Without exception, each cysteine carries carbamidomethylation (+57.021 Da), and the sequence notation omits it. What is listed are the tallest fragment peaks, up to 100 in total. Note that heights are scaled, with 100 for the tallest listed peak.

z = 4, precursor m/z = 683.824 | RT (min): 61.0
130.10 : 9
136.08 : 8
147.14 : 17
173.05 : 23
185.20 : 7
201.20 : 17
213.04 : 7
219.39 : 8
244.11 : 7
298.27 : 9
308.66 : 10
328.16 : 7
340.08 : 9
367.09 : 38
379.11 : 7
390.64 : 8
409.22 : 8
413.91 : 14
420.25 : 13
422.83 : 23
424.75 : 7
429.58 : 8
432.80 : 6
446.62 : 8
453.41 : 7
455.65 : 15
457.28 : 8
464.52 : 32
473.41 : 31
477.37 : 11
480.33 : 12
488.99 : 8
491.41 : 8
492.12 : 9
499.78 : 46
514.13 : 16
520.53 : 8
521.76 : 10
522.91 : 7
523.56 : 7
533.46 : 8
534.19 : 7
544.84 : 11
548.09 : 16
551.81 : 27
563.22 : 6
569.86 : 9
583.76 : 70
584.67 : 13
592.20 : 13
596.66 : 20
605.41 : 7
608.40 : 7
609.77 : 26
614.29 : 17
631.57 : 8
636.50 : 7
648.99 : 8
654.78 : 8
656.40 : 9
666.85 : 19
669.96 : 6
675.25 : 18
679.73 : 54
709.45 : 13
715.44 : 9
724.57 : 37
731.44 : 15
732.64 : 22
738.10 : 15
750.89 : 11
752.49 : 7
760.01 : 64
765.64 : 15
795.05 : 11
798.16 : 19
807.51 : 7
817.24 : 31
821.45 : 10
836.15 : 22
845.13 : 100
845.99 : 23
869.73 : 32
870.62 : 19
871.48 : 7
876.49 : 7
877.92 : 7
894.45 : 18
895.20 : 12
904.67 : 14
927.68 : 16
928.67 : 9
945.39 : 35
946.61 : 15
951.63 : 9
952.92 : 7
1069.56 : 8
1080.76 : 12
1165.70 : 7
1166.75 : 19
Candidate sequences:
#1 FRGPGTDLTVGLADDHEWCGGATTAK	0.99
Formula: C117H178N34O40S
Calculated monoisotopic mass: 2731.2660 Da
Backbone bonds with an ion: 14 of 25
Residues whose order the peaks leave open: F1-T6, D15-E17, W18-C19, T23-A25
Fragment annotation: 147.14 y1, 420.25 y4, 491.41 y5, 605.41 y7, 951.63 y9, 666.85 y12^2, 724.57 y13^2, 760.01 y14^2, 544.84 y15^3, 845.13 y16^2, 894.45 y17^2, 308.66 b6^2, 731.44 b7, 422.83 b8^2, 473.41 b9^2, 130.10 y1-17, 201.20 y2-17, 945.39 b9 or y18^2

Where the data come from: In terms of species, the sample is from Methylorubrum extorquens PA1. Sample details: strain: PA1; material: bacterial cells. Proteolysis: trypsin. Tandem mass spectra were obtained on Orbitrap Fusion by means of HCD fragmentation. The fragment scans are low resolution (about ±0.5 m/z).